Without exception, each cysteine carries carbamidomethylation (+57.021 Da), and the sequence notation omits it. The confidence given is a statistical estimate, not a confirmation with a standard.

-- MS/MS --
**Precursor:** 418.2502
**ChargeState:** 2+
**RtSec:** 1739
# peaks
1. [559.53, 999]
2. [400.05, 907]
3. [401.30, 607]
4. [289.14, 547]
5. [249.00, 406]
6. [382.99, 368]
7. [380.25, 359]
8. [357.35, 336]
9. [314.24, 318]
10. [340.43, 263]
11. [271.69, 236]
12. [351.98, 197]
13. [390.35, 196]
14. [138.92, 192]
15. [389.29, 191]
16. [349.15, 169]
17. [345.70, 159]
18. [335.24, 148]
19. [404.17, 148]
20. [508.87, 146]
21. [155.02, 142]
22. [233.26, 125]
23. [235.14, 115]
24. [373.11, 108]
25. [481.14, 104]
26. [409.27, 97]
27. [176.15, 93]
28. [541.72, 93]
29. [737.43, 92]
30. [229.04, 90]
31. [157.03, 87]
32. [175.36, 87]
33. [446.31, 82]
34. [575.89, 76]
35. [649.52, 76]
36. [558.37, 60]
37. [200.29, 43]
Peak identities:
389.29,y3+
390.35,b3+
409.27,precursor-H2O++
446.31,y4+
558.37,b5-H2O+
559.53,y5+
Sequence: YLLGELK
ID confidence: fairly high, 95%
Other candidates: -
Error: +0.9 ppm
Bond coverage: 3 of 6
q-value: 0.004
Order not fixed by the main ion series: Y1-L2, E5-K7

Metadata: The study covers Acetobacterium wieringae and Anaerotignum neopropionicum DSM 3847. The study asks how a synthetic co-culture of the carboxydotrophic acetogen Acetobacterium wieringae strain JM and the propionigenic Anaerotignum neopropionicum converts carbon monoxide into propionate. Co-cultures grown on CO with acetate were sampled for proteomics at the acetogenic phase (day 4) and at later propionigenic phases (days 11 and 15); gel lanes were cut into slices and measured separately. The sample: strain: Acetobacterium wieringae strain JM + Anaerotignum neopropionicum DSM 3847; material: cell pellet; treatment: carbon monoxide with 20 mM acetate; medium: basal medium with 1 mM formate, 0.1 g/L yeast extract, 20 mM acetate, CO/N2/CO2 (50:30:20) headspace; time: day 4; extract: SDS lysate, in-gel trypsin digest; fraction: gel slice 1. The protease used was trypsin. Fragment spectra were generated by CID and measured on LTQ Orbitrap. Low-resolution MS/MS; allow 0.5 m/z on fragment masses.